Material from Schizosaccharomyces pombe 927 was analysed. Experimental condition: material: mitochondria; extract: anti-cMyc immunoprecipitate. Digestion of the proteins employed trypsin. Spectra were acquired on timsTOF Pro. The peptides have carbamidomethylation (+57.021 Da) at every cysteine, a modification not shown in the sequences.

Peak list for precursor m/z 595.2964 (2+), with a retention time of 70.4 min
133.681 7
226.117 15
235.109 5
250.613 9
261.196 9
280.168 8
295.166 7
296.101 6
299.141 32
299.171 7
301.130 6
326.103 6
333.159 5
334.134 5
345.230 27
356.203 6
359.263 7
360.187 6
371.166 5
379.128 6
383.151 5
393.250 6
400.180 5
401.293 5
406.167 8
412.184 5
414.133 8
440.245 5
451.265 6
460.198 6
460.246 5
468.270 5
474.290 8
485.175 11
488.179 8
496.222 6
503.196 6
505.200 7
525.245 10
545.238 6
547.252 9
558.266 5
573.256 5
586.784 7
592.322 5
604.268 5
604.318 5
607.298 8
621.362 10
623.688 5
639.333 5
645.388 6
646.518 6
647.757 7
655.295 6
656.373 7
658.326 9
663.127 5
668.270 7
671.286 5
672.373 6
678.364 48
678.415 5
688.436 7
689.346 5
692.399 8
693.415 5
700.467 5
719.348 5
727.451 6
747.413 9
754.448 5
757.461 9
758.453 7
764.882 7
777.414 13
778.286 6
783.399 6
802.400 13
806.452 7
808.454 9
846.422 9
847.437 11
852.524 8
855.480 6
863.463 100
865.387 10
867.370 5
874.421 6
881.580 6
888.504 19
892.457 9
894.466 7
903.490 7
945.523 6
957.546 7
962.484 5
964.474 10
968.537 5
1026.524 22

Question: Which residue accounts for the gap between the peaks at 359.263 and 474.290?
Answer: Delta = 115.027; match: aspartate (D) (residue mass 115.027).

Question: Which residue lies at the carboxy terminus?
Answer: Lysine, written K.

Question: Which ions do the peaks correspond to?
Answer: 299.141 = a2+ | 333.159 = NAF internal | 359.263 = y3+ | 474.290 = y4+ | 586.784 = prec-NH3++ | 621.362 = y5+ | 692.399 = y6+ | 863.463 = y8+ | 1026.524 = y9+

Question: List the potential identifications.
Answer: YYGNAFDVLK [99%]

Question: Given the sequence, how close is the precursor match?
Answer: Theory gives m/z 595.2980; the error is then -2.8 ppm.

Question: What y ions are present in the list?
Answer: y3, y4, y5, y6, y8 and y9.

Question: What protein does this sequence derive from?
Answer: Uncharacterized protein C12G12.16c (SPAC12G12.16c, Q09708), residues 394 to 403.

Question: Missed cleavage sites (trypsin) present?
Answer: None present.